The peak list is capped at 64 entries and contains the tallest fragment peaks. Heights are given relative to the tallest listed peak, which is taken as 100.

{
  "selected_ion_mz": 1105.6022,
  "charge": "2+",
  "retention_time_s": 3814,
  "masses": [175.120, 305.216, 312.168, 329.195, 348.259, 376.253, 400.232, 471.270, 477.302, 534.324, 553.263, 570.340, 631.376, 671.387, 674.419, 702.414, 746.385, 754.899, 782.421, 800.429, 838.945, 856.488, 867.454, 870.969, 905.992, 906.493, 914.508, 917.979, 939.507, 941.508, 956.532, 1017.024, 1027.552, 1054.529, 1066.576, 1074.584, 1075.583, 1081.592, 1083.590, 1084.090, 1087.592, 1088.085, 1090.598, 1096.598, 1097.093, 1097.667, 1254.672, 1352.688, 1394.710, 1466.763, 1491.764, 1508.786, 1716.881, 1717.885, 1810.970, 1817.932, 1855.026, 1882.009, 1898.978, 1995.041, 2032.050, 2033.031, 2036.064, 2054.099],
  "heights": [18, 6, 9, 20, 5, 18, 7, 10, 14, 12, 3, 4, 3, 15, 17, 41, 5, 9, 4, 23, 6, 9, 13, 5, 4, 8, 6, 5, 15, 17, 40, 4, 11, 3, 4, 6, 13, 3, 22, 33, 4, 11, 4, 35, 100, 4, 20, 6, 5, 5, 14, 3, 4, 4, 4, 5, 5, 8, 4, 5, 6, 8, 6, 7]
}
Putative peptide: (+304.21)-ATGPAPGPSVDRETVAAPGR, near certain
Chemical formula: C88[13C]7H157N27[15N]2O31
Calculated monoisotopic mass: 2209.1776 Da
Error: +5.5 ppm
Cleavages seen: 14 of 19
Source protein: Microtubule-associated protein 6 (Map6, Q7TSJ2)
Protein positions: 78-97
Taxon: Mus musculus
Fragment matches: [(175.120, "y1+"), (329.195, "y3+"), (400.232, "y4+"), (471.270, "y5+"), (570.340, "y6+"), (671.387, "y7+"), (800.429, "y8+"), (956.532, "y9+"), (1508.786, "y15+"), (754.899, "y15++"), (838.945, "y17++"), (867.454, "y18++"), (917.979, "y19++"), (376.253, "b1+"), (477.302, "b2+"), (534.324, "b3+"), (631.376, "b4+"), (702.414, "b5+"), (856.488, "b7+"), (1254.672, "b11+"), (1810.970, "b16+"), (905.992, "b16++"), (1882.009, "b17+"), (941.508, "b17++"), (312.168, "y3-NH3+"), (782.421, "y8-H2O+"), (939.507, "y9-NH3+"), (1054.529, "y10-NH3+"), (1394.710, "y14-NH3+"), (1491.764, "y15-NH3+"), (746.385, "y15-NH3++"), (1716.881, "y18-NH3+"), (1817.932, "y19-NH3+"), (348.259, "a1+"), (674.419, "a5+"), (1096.598, "p-H2O++"), (1097.093, "p-NH3++"), (553.263, "PGPSVD internal"), (305.216, "intact tag"), (906.493, "b16++ 13C"), (1717.885, "y18-NH3+ 13C")]

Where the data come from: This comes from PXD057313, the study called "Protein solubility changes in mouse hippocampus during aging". The sample comes from Mus musculus. Experimental condition: run type: fraction series; material: hippocampus; fraction: 27. Protein cleavage by trypsin. The mass spectrometer used was Orbitrap Exploris 480, with HCD as the fragmentation method.